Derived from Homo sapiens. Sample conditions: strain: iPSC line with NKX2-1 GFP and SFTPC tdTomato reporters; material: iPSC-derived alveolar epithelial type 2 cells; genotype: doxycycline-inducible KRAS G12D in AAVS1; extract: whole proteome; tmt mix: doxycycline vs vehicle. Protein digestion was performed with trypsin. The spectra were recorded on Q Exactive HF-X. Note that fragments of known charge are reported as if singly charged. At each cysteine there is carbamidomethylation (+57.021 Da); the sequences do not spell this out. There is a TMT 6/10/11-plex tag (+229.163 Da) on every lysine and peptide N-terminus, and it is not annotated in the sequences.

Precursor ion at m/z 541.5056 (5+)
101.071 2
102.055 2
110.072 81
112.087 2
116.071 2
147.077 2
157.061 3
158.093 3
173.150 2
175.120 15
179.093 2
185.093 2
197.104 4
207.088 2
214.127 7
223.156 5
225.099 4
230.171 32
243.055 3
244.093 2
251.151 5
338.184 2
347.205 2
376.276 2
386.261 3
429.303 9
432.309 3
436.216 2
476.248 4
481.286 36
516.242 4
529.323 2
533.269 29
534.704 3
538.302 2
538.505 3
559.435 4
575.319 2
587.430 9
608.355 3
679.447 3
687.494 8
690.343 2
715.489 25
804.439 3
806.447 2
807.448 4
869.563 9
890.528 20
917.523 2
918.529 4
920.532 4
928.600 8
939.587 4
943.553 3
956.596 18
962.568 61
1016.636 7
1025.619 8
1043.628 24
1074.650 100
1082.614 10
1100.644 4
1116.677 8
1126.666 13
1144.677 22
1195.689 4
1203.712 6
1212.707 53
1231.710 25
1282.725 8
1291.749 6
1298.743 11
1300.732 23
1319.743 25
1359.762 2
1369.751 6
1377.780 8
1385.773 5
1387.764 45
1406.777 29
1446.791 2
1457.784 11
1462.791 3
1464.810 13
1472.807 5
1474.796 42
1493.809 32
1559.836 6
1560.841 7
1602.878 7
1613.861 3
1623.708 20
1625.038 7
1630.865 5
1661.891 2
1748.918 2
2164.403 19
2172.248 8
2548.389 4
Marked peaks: 175.120: y1 +R; 436.216: y4 +SSS; 533.269: y5 +P; 890.528: y6 +K; 481.286: y7(2+) +A; 1074.650: y8 +L; 1298.743: y10 +SH; 1385.773: y11 +S; 1472.807: y12 +S; 1559.836: y13 +S; 587.430: b1 +K; 715.489: b2 +Q; 869.563: b4 +PG; 956.596: b5 +S; 1043.628: b6 +S; 1144.677: b7 +T; 1231.710: b8 +S; 158.093: y1-17; 516.242: y5-17; 943.553: y7-18; 1025.619: b6-18; 1126.666: b7-18; 1300.732: b9-18; 1387.764: b10-18; 1474.796: b11-18; 559.435: a1; 687.494: a2; 928.600: a5; 1116.677: a7; 1203.712: a8; 185.093: internal PS; 197.104: internal SH-28; 207.088: internal SH-18; 223.156: internal HL-28; 225.099: internal SH; 251.151: internal HL; 338.184: internal SHL; 429.303: internal AK; 679.447: internal HLAK; 101.071: imm. Q; 110.072: imm. H; 112.087: imm. R-17; 230.171: intact tag; 1560.841: y13+i
Proposed peptides:
1. KQPGSSTSSSSHLAKPSSSR - 99%
Modified residues: only the fixed ones
Formula: C105[13C]12H198N31[15N]3O38
Mass error: -0.1 ppm
Share of listed intensity explained: 61%
Cleavages seen: 15 of 19
Order not fixed by the main ion series: P3-G4, S11-H12